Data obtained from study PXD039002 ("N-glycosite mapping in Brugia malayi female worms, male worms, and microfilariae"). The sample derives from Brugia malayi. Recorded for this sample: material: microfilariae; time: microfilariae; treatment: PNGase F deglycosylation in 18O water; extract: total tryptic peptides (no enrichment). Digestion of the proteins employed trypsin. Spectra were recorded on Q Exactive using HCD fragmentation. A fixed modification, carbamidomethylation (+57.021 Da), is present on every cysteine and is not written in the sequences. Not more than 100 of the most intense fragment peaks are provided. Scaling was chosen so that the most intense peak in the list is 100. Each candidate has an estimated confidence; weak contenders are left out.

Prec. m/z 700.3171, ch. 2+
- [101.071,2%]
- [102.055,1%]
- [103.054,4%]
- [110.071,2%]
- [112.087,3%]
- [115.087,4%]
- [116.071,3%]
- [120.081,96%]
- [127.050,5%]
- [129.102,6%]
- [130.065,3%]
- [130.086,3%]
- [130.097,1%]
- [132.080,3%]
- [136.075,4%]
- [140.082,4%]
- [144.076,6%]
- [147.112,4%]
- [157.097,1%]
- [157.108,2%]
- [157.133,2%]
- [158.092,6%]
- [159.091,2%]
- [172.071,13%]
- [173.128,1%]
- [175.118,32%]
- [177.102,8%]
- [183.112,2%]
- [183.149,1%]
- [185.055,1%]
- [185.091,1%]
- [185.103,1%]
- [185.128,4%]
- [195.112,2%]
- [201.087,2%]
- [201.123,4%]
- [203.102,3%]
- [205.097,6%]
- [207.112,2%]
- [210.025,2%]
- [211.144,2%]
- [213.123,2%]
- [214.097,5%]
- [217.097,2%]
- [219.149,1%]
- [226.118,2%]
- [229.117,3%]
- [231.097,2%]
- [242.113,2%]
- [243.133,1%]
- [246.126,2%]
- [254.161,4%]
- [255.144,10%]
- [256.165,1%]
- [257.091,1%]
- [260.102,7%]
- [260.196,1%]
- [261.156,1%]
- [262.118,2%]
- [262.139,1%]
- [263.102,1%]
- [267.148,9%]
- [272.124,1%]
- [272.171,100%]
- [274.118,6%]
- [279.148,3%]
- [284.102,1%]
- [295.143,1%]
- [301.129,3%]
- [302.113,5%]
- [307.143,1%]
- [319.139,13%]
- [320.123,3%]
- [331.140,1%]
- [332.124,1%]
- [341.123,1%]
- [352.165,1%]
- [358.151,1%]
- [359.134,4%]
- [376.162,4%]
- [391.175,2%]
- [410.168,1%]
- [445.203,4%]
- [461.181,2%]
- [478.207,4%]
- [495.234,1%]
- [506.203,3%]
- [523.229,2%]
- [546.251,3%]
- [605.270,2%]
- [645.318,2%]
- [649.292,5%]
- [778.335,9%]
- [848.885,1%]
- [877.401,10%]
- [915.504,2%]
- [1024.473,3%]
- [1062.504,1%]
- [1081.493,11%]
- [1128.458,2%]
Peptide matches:
- NGFGFVEFDDPR, probability 0.99
Calculated mass: 1398.6204 Da; Intensity explained: 70%; Bond coverage: 8 of 11; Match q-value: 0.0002; Observed mass: 1398.620 Da
Peak annotations: 175.118 is y1, 272.171 is y2, 649.292 is y5, 778.335 is y6, 877.401 is y7, 1024.473 is y8, 1081.493 is y9, 172.071 is b2, 319.139 is b3, 376.162 is b4, 523.229 is b5, 1128.458 is b10, 157.108 is y1-H2O, 158.092 is y1-NH3, 254.161 is y2-H2O, 255.144 is y2-NH3, 301.129 is b3-H2O, 302.113 is b3-NH3, 358.151 is b4-H2O, 359.134 is b4-NH3, 506.203 is b5-NH3, 605.270 is b6-NH3, 144.076 is a2, 495.234 is a5, 177.102 is int GF-CO, 201.123 is int VE-CO, 205.097 is int GF, 229.117 is int VE, 262.118 is int GFG, 263.102 is int FD, 352.165 is int FGF, 102.055 is imm. E, 112.087 is imm. R-NH3, 120.081 is imm. F